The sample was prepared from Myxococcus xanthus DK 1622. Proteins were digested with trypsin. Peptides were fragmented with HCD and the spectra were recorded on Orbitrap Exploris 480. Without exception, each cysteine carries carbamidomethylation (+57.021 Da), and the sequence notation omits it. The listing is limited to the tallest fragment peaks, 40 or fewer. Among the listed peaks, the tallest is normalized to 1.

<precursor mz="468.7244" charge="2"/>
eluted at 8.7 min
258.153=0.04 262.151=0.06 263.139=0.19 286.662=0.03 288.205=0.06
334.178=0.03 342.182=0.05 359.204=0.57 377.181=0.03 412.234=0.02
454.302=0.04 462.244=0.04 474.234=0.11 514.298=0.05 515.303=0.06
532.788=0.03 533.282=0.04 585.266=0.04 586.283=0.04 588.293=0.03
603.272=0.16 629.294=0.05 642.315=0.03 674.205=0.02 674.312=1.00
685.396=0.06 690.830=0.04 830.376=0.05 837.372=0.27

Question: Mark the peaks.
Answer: y2 262.151, y3 359.204, y4 474.234, y5 603.272, y6 674.312, y7 837.372, b2 263.139, b3 334.178, y3-NH3 342.182, y5-H2O 585.266

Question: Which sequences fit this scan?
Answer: VYAEDPSR - 99%